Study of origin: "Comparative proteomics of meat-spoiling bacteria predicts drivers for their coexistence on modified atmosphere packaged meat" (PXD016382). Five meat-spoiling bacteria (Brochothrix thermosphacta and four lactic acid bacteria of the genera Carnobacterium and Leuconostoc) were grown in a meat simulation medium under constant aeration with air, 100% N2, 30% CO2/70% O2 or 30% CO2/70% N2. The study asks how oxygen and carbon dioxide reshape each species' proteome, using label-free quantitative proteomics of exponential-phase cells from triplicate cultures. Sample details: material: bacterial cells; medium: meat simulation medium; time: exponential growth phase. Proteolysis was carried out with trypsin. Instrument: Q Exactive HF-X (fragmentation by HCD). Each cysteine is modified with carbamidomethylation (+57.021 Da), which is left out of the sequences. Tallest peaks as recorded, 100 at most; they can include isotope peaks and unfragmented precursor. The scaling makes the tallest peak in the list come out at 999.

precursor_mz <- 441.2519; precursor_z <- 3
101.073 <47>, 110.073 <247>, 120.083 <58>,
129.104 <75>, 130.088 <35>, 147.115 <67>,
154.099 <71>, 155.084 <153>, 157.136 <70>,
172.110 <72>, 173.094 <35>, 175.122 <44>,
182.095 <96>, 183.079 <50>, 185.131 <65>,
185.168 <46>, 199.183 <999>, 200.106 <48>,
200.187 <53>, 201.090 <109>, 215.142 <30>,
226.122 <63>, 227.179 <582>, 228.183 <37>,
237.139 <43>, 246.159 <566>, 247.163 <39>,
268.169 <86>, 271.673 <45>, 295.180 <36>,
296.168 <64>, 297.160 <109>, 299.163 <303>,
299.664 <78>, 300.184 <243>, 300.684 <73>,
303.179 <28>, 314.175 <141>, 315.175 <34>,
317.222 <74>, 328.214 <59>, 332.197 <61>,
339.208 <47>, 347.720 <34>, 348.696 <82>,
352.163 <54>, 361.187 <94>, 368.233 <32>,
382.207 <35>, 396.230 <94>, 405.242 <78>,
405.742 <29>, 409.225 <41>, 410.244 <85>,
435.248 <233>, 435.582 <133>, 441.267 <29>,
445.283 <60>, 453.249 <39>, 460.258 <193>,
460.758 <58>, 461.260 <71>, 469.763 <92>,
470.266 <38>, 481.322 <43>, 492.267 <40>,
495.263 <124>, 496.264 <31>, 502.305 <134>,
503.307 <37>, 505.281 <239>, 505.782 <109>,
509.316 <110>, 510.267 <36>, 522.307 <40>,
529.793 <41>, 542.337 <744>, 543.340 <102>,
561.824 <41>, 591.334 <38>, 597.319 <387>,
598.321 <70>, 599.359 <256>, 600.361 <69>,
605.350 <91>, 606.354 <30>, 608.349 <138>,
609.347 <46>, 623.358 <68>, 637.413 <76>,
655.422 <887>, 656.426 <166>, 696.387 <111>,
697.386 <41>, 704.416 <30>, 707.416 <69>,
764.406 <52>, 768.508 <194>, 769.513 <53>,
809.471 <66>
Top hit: QAIAELVHVDAR (99%)
Chemical formula: C57H96N18O18
Bonds covered: 10 of 11
Source protein: L-lactate dehydrogenase (ldh, A0AAW8RA11)
Protein's organism: Carnobacterium divergens
Order not shown by the fragments: Q1-A2
Peak labels:
175.122	y1+
246.159	y2+
361.187	y3+
460.258	y4+
597.319	y5+
299.163	y5++
696.387	y6+
348.696	y6++
809.471	y7+
405.242	y7++
469.763	y8++
505.281	y9++
561.824	y10++
200.106	b2+
182.095	b2-H2O+
183.079	b2-NH3+
295.180	b3-H2O+
296.168	b3-NH3+
495.263	b5-H2O+
608.349	b6-H2O+
707.416	b7-H2O+
529.793	b10-H2O++
101.073	a1+
172.110	a2+
435.248	p-H2O+++
314.175	internal IAE
352.163	internal HVD
110.073	imm H
247.163	y2+ M+1
299.664	y5++ M+1
315.175	internal IAE M+1
405.742	y7++ M+1
435.582	p-H2O+++ M+1
461.260	y4+ M+1
470.266	y8++ M+1
496.264	b5-H2O+ M+1
505.782	y9++ M+1
598.321	y5+ M+1
609.347	b6-H2O+ M+1
697.386	y6+ M+1
Looks chimeric with: LGTHLTVPGINAK, 3+, precursor 440.93. Ions: y1+ 147.115, y3+ 332.197, b4+ 409.225, y4+ 445.283, y5+ 502.305, b5+ 522.307, y6+ 599.359, b6+ 623.358